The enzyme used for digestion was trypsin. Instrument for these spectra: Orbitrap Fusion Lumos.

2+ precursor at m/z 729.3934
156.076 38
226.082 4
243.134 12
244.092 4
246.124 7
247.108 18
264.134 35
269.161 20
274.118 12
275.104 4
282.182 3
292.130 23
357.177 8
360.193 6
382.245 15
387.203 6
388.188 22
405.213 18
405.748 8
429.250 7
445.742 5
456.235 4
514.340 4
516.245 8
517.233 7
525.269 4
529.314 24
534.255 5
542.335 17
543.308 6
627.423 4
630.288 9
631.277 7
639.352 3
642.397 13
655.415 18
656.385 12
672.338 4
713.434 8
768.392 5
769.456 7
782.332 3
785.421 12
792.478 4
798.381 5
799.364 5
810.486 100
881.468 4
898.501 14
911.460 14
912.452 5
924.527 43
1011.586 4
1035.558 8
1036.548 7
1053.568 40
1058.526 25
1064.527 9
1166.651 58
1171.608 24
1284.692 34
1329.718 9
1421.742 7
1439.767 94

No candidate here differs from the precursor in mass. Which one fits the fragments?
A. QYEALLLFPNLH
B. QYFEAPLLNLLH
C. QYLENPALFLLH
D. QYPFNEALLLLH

C, namely QYLENPALFLLH.

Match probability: 99%
What each peak is:
| m/z | ion |
|---|---|
| 810.486 | y7 |
| 1166.651 | y10 |
| 924.527 | y8 |
| 1053.568 | y9 |
| 156.076 | y1 |
| 264.134 | a2 |
| 1284.692 | b11-H2O |
| 1058.526 | b9-H2O |
| 529.314 | y4 |
| 1171.608 | b10-H2O |
| 292.130 | b2 |
| 388.188 | b3-NH3 |
| 269.161 | y2 |
| 405.213 | b3 |
| 655.415 | internal PALFLL |
| 542.335 | internal PALFL |
| 382.245 | y3 |
| 911.460 | b8-H2O |
| 642.397 | y5 |
| 243.134 | internal LE |
| 274.118 | b2-H2O |
| 630.288 | b5-H2O |
| 1329.718 | y11 |
| 516.245 | b4-H2O |
| 405.748 | y7++ |
| 713.434 | y6 |
| 357.177 | internal LEN |
| 1035.558 | y9-H2O |
| 429.250 | internal PALF |
| 631.277 | b5-NH3 |
| 517.233 | b4-NH3 |
| 1036.548 | y9-NH3 |
| 387.203 | b3-H2O |
| 912.452 | b8-NH3 |
| 798.381 | b7-H2O |
| 799.364 | b7-NH3 |
| 534.255 | b4 |
| 275.104 | b2-NH3 |
| 244.092 | internal EN |
| 226.082 | internal EN-H2O |
| 282.182 | internal PAL |